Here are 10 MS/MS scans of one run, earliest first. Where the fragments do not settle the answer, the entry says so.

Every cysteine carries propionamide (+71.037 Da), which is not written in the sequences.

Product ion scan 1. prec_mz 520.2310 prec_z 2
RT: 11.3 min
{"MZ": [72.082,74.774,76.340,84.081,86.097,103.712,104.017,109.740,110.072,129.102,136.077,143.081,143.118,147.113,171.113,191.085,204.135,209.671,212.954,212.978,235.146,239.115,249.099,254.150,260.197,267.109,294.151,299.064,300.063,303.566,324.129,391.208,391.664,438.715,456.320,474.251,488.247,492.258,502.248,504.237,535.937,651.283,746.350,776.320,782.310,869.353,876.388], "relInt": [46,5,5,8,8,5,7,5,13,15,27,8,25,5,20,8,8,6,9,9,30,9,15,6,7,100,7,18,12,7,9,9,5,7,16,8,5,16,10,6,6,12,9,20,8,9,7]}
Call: VASMM[+15.9949]ANN[+0.9840]GK
Est. probability: 0.75
Competing matches: VASMM[+15.9949]AN[+0.9840]NGK (0.10)
From protein: Phospholipase B-like 1 (PLBD1, Q9GL30) | Measured neutral mass: 1038.447 Da
Annotated peaks for the leading candidate: 72.082 (V immonium), 84.081 (K-NH3 immonium), 129.102 (y1-H2O), 143.118 (a2), 147.113 (y1), 171.113 (b2), 204.135 (y2), 391.664 (y7 2+), 504.237 (y5), 651.283 (y6), 782.310 (y7), 869.353 (y8), 876.388 (y9-CH4SO)

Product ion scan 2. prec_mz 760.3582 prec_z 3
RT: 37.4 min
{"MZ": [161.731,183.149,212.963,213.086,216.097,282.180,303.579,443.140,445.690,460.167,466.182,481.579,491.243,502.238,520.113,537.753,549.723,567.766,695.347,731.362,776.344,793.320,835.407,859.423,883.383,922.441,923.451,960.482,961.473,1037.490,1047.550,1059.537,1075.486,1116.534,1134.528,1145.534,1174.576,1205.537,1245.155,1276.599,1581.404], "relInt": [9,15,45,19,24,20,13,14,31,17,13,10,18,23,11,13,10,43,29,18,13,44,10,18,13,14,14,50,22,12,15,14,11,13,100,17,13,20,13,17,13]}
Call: S[+79.9663]RAAPTEPLAAPDSTTAAGEASK
Est. probability: 0.85
Competing matches: -
Chemical formula: C91H152N27O39P | Precursor mass error: +2.2 ppm | Explained intensity: 55% | From protein: Triokinase/FMN cyclase (TKFC, Q58DK4) | Measured neutral mass: 2278.053 Da
Annotated peaks: 213.086 (internal PD), 282.180 (internal PLA), 445.690 (b8 2+), 466.182 (b4), 491.243 (y5), 502.238 (b9 2+), 537.753 (b10 2+), 567.766 (y12 2+), 695.347 (y15 2+), 793.320 (b7), 835.407 (y9), 922.441 (y10), 923.451 (y10 iso1), 1037.490 (y11), 1047.550 (b11-H3PO4), 1116.534 (y12-H2O), 1134.528 (y12), 1145.534 (b11), 1276.599 (y14)

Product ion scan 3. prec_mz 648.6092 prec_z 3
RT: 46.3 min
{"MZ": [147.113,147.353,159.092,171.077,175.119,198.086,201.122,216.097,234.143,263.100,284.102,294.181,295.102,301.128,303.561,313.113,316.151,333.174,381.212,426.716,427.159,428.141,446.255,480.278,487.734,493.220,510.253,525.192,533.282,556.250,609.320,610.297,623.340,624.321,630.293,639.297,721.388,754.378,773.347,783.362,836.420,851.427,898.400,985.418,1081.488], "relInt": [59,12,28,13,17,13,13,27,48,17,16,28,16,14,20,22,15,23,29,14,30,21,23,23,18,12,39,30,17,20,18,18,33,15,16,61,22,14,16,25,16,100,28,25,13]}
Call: WNSPAEEGSSDCEVFSK isolated at M+1
Est. probability: 0.99
Competing matches: -
Chemical formula: C82H119N21O32S | Explained intensity: 31% | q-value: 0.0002 | From protein: Heat shock 70 kDa protein 4 (HSPA4, E1BBY7) | Measured neutral mass: 1942.806 Da (M+1 peak)
Annotated peaks: 147.113 (y1), 159.092 (W immonium), 234.143 (y2), 284.102 (b2-NH3), 301.128 (b2), 381.212 (y3), 480.278 (y4), 493.220 (y8 2+), 556.250 (b5), 609.320 (y5), 783.362 (y6), 898.400 (y7), 985.418 (y8)

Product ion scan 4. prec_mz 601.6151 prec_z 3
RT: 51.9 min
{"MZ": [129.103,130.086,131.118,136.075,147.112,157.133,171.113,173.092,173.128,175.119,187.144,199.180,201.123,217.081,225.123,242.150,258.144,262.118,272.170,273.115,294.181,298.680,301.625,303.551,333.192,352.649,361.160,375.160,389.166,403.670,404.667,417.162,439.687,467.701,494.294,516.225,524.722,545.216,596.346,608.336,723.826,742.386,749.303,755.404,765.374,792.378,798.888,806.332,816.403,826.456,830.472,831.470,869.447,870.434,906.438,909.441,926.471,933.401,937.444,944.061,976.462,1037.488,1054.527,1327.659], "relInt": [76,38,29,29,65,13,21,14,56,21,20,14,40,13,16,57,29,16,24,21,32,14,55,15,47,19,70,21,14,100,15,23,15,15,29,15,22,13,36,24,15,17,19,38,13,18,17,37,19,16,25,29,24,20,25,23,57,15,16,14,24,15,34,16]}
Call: [+27.9949]-HNHQGFGAGNFNSLFK
Est. probability: 0.80
Competing matches: -
Measured neutral mass: 1801.823 Da
Annotated peaks: 129.103 (y1-H2O), 130.086 (y1-NH3), 147.112 (y1), 173.128 (internal SL-CO), 201.123 (internal SL), 262.118 (internal NF), 273.115 (b4 2+), 294.181 (y2), 301.625 (b5 2+), 375.160 (b6 2+), 389.166 (a3), 403.670 (b7 2+), 417.162 (b3), 467.701 (b9 2+), 494.294 (y4), 524.722 (b10 2+), 545.216 (b4), 608.336 (y5), 749.303 (b6), 755.404 (y6), 806.332 (b7), 869.447 (y7), 909.441 (y8-NH3), 926.471 (y8), 1037.488 (y10-NH3), 1054.527 (y10)

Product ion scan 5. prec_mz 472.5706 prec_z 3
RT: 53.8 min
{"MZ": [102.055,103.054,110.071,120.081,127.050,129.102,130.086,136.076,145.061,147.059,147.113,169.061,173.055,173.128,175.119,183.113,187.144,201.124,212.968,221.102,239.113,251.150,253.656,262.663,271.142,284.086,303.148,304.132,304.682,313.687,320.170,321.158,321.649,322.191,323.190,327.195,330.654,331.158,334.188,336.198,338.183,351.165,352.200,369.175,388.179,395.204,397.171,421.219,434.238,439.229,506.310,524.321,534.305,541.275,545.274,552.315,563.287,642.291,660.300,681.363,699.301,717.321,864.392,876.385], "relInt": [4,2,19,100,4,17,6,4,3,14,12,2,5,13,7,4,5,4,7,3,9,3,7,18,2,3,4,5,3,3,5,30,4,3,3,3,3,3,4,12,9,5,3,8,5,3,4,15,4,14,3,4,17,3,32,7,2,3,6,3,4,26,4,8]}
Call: unassigned
Measured neutral mass: 1414.690 Da

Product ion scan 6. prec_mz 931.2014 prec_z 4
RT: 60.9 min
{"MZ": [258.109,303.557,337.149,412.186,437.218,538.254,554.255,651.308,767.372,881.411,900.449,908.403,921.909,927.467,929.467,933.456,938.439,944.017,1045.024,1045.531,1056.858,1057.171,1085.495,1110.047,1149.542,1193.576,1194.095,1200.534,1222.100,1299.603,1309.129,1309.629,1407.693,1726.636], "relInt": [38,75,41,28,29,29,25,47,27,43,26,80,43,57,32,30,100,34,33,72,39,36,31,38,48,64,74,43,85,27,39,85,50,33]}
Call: EQPAAGPGAEPVCGPAETARPPVPAVDFGNTQEAYR isolated at M+1
Est. probability: 0.90
Competing matches: -
Chemical formula: C161H246N46O54S | Explained intensity: 57% | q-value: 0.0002 | From protein: Proline dehydrogenase 1, mitochondrial (PRODH, Q148G5) | Measured neutral mass: 3720.776 Da (M+1 peak)
Annotated peaks: 258.109 (b2), 337.149 (b3-H2O), 538.254 (y4), 554.255 (b6), 651.308 (b7), 767.372 (y6), 881.411 (y7), 908.403 (b10), 938.439 (y8), 1045.024 (y19 2+), 1045.531 (y19 2+ iso1), 1085.495 (y9), 1193.576 (y22 2+), 1200.534 (y10), 1222.100 (y23 2+), 1299.603 (y11), 1309.129 (y24 2+), 1309.629 (b27-H2O 2+)

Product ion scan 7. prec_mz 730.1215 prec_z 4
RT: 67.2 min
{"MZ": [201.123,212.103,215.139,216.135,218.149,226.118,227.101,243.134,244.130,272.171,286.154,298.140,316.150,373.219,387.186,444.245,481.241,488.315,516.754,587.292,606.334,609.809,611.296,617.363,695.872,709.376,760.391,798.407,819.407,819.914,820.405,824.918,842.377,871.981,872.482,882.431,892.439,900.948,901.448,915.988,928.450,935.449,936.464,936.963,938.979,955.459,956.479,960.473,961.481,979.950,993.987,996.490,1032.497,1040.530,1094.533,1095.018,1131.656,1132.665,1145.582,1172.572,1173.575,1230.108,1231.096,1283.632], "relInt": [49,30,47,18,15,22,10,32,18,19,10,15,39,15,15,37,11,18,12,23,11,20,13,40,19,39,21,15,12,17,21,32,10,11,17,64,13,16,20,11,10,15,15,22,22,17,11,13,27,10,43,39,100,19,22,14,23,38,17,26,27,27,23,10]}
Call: LESKPELQDLDEEFRENNIEIVTR isolated at M+1
Est. probability: 0.90
Competing matches: -
Chemical formula: C125H202N34O46 | Explained intensity: 29% | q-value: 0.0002 | From protein: WASH complex subunit 5 (WASHC5, A0A3Q1MD22) | Measured neutral mass: 2916.457 Da (M+1 peak)
Annotated peaks: 215.139 (a2), 243.134 (b2), 488.315 (y4), 617.363 (y5), 695.872 (y11 2+), 760.391 (y12 2+), 820.405 (y20 3+), 824.918 (y13 2+), 882.431 (y14 2+), 938.979 (y15 2+), 996.490 (y16 2+), 1040.530 (b9), 1172.572 (y19-H2O 2+), 1230.108 (y20 2+)

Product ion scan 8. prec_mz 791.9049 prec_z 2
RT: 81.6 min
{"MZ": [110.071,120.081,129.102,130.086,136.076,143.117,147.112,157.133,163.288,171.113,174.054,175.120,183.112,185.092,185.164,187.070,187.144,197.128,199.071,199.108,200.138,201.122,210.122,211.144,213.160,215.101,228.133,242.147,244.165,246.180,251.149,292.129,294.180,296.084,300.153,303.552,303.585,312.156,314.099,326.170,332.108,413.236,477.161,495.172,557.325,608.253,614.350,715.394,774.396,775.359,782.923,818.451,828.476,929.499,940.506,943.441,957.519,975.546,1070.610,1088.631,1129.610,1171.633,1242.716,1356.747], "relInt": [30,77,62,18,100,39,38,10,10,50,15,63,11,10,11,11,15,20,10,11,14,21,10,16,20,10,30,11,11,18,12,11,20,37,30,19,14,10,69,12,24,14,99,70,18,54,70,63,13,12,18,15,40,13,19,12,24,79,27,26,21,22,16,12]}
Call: [+27.9949]-DTSYLFITGPDVVK
Est. probability: 0.85
Competing matches: -
Chemical formula: C73H111N15O24 | Precursor mass error: +1.6 ppm | Explained intensity: 55% | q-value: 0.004 | From protein: Propionyl-CoA carboxylase beta chain, mitochondrial (PCCB, Q2TBR0) | Measured neutral mass: 1581.795 Da
Annotated peaks: 120.081 (F immonium), 129.102 (y1-H2O), 130.086 (y1-NH3), 136.076 (Y immonium), 147.112 (y1), 215.101 (internal DV), 246.180 (y2), 312.156 (internal PDV), 314.099 (b3-H2O), 332.108 (b3), 477.161 (b4-H2O), 495.172 (b4), 557.325 (y5), 608.253 (b5), 614.350 (y6), 715.394 (y7), 828.476 (y8), 975.546 (y9), 1070.610 (y10-H2O), 1088.631 (y10)

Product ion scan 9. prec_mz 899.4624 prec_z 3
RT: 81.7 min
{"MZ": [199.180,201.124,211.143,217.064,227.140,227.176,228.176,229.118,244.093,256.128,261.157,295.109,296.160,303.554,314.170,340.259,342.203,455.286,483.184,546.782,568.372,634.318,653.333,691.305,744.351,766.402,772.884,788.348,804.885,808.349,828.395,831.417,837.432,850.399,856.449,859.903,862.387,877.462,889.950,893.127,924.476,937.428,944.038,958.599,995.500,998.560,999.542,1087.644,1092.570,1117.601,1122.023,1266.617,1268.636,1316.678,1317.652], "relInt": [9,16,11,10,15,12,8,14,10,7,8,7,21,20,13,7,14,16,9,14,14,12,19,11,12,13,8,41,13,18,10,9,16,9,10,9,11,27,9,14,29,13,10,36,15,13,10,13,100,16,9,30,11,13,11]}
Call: IDILINCAAGNFLCPASALSSNAFK isolated at M+1
Est. probability: 0.90
Competing matches: IDILINCAAGN[+0.9840]FLCPASALSSNAFK (0.05)
Chemical formula: C119H191N31O36S2 | Explained intensity: 45% | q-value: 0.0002 | From protein: Peroxisomal 2,4-dienoyl-CoA reductase [(3E)-enoyl-CoA-producing] (DECR2, Q3ZBW6) | Measured neutral mass: 2695.365 Da (M+1 peak)
Annotated peaks for the leading candidate: 199.180 (internal IL-CO), 201.124 (a2), 227.176 (internal IL), 229.118 (b2), 256.128 (internal PAS), 340.259 (internal ILI), 342.203 (b3), 455.286 (b4), 546.782 (y11 2+), 568.372 (b5), 653.333 (y6), 766.402 (y7), 837.432 (y8), 856.449 (b7), 893.127 (p-H2O 3+), 924.476 (y9), 995.500 (y10), 1092.570 (y11), 1266.617 (y12), 1316.678 (b12)

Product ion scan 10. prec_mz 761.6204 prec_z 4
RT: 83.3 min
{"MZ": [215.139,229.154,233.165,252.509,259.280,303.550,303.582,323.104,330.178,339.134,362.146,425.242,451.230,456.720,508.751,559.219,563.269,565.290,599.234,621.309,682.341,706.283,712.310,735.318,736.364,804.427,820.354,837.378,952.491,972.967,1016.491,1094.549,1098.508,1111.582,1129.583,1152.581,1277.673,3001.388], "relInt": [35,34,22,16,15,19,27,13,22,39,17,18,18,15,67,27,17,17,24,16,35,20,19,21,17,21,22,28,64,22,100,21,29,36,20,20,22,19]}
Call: MTENTFIPTSDDTLISFLPLAHM[+15.9949]FER isolated at M+1
Est. probability: 0.55
Competing matches: -
Measured neutral mass: 3042.452 Da (M+1 peak)
Annotated peaks: 215.139 (internal TL), 451.230 (y3), 508.751 (y8 2+), 559.219 (b5-H2O), 565.290 (y9 2+), 682.341 (y11 2+), 706.283 (b6-H2O), 735.318 (y5), 820.354 (b7-NH3), 837.378 (b7), 952.491 (y8-CH4SO), 1016.491 (y8), 1094.549 (y19-H2O 2+), 1111.582 (y9-H2O), 1129.583 (y9)

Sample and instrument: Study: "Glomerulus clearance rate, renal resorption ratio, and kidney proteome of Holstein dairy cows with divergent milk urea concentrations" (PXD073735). The sample was obtained from Bos taurus. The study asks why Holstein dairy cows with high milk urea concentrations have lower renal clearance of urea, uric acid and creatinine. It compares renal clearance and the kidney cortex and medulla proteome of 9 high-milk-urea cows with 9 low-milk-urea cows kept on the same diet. Sample details: strain: German Holstein; material: kidney cortex and medulla; medium: total mixed ration, 15% crude protein. The proteins had been digested by trypsin. Instrument used: Q Exactive HF.